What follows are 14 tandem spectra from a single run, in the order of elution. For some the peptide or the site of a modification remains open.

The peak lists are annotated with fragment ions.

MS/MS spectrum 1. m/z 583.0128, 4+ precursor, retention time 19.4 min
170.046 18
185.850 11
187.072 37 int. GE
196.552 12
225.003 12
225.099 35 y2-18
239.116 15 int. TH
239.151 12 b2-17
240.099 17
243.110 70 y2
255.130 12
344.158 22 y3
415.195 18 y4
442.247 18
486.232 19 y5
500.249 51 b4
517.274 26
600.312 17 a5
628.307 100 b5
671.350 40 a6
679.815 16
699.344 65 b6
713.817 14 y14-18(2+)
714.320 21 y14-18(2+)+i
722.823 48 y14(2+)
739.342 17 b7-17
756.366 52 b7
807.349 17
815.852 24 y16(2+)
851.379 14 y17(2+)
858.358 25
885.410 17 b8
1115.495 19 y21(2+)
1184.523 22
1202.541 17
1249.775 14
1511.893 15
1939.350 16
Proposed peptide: VRDEQAGESGSRPEEDTAATHS (prob. 90%)
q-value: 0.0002; Source protein: Ubiquinone biosynthesis O-methyltransferase, mitochondrial (COQ3, A0A671VZA6)

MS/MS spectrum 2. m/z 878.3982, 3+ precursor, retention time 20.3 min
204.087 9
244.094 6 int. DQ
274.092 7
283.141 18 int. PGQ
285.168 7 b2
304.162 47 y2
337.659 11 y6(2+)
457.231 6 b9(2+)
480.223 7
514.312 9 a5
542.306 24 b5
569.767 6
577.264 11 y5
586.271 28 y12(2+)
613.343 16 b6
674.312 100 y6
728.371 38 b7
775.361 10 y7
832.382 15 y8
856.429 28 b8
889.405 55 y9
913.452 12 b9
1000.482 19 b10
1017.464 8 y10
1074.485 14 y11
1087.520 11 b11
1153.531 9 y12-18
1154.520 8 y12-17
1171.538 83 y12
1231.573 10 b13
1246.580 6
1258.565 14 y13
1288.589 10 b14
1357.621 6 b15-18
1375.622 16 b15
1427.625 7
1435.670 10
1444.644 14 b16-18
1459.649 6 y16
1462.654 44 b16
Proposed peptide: RQTGVADQGSSSGGSSPGQGGTPGTDER (prob. 99%)
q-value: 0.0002; Source protein: La ribonucleoprotein 1, translational regulator (LARP1, A0A671Y6Q2)

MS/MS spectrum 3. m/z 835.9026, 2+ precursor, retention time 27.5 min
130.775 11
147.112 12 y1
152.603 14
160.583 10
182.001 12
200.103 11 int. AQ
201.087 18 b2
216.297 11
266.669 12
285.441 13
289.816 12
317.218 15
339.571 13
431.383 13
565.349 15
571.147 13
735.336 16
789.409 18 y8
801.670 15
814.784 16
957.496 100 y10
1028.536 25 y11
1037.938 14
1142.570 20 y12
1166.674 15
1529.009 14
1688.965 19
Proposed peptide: AEAQENAPAGGQLTADK (prob. 90%)
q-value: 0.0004; Source protein: Heparin binding growth factor (HDGF, A0A671VY78)

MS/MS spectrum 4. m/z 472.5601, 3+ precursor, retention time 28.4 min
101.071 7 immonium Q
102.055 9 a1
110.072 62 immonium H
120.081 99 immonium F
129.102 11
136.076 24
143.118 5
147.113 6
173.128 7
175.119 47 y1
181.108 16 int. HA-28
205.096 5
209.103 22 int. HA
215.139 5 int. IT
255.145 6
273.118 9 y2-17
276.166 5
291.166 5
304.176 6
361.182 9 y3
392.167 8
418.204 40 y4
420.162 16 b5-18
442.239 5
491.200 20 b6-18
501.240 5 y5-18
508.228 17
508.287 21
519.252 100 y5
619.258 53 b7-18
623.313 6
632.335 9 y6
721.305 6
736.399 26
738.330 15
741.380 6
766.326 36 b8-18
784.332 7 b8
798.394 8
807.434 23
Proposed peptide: EGGGHAQFITGADR (prob. 90%)
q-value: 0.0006

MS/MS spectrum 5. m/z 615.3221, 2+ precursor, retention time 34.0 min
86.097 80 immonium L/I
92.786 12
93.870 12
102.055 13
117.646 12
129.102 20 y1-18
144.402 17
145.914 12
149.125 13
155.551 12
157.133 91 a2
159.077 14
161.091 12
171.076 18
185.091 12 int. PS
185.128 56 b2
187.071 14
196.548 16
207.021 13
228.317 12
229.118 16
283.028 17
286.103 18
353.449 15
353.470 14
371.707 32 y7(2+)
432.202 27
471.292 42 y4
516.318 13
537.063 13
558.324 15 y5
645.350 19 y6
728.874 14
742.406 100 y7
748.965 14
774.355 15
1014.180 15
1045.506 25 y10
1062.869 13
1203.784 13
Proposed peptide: ALSTDPSSPNLK (prob. 90%)
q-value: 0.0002; Source protein: Talin 1 (TLN1, A0A671YKR0)

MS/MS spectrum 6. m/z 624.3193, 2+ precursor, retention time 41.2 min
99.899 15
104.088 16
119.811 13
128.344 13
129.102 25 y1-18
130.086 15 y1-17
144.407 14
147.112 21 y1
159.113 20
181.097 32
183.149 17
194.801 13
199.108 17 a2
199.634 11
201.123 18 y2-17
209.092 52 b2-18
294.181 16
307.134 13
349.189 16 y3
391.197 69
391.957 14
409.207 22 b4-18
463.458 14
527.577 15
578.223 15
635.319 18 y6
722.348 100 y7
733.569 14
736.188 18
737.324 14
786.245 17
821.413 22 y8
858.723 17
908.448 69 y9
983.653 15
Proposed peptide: EPISVSSAQMAK (prob. 99%)
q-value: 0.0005; Source protein: Carbonic anhydrase (LOC115570135, A0A671WGW8)

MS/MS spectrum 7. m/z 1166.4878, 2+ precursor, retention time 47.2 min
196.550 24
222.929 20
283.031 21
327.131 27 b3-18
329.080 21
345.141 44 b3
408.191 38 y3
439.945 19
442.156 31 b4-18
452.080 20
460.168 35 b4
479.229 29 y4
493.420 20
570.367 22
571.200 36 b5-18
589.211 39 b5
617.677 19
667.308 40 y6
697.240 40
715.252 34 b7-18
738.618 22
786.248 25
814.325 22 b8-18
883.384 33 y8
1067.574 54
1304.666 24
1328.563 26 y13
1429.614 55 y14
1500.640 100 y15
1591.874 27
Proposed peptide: [Acetyl]-SNTDEGSVATDSATATDSTAC[Carbamidomethyl]TK (prob. 90%)
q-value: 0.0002; Source protein: Caspase-6 (CASP6, A0A671WS44)

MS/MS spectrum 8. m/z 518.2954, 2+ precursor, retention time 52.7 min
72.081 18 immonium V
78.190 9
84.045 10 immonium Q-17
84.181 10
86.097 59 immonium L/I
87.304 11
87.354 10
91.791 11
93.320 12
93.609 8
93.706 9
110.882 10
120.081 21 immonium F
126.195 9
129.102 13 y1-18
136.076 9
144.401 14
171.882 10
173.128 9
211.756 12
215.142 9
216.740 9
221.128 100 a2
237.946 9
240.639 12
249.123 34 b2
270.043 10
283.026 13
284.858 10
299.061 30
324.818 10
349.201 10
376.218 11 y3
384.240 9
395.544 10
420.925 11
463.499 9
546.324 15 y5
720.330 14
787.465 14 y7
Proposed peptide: TFIQAVTQK (prob. 90%)
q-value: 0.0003; Source protein: Thymidine phosphorylase (TYMP, A0A671W9R7)

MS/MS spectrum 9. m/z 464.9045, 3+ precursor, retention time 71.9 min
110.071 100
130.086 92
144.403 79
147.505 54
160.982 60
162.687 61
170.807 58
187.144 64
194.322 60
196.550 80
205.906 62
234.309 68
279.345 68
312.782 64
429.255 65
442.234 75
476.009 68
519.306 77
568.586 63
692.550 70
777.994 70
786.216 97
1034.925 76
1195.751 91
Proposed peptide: SLTLPQENFGSLS (prob. 60%)

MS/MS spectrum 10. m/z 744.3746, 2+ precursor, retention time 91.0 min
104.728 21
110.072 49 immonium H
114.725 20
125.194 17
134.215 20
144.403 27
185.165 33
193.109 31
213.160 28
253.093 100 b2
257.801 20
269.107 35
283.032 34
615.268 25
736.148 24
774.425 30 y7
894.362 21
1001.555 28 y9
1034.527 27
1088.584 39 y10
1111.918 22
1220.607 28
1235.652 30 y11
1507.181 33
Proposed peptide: DHFSNLAVNAIMR (prob. 90%)
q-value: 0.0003; Source protein: T-complex protein 1 subunit beta (CCT2, A0A671W8P1)

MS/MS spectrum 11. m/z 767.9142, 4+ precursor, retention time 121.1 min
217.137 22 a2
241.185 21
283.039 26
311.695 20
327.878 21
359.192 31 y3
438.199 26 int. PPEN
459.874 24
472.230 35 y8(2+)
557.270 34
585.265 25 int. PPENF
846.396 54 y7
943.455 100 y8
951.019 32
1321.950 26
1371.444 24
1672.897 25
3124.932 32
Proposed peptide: LMANPNHLSTLVNRPALGILPPENFPDK (prob. 60%)

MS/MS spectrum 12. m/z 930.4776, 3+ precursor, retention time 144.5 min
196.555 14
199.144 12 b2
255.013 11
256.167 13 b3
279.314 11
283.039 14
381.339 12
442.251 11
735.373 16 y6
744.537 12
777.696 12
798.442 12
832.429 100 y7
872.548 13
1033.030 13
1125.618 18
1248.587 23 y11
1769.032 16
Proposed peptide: VVGTDISLAQLEMALTNSNPPNVSYR (prob. 60%)

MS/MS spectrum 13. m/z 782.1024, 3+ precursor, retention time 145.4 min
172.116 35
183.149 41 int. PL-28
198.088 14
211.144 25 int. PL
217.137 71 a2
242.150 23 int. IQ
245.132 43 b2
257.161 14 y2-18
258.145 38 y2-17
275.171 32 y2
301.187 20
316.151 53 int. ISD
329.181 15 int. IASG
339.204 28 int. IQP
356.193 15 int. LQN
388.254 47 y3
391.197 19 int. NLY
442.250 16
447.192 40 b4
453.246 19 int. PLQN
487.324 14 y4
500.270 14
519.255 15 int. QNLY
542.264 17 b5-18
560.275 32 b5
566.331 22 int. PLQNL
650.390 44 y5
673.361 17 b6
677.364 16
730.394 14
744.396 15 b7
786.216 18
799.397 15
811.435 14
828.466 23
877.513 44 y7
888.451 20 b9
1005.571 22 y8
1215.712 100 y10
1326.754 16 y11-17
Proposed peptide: MISDLIASGIQPLQNLYVIQK (prob. 99%)
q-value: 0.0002; Source protein: Maleylacetoacetate isomerase (GSTZ1, A0A671U9Y0)

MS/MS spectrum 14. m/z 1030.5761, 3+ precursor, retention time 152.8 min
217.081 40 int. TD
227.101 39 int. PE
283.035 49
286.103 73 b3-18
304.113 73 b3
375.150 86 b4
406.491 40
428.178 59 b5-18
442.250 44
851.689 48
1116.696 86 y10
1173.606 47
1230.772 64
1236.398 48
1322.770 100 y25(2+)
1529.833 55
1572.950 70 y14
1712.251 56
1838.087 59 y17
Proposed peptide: STDAAPEPASILVGHAETLLPLLSLLGLYK (prob. 60%)

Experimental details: Sampled organism(s): Sparus aurata. Conditions of this sample: material: liver; trial: hypoxia; time: 48 h. Enzyme: trypsin. Run on Q Exactive.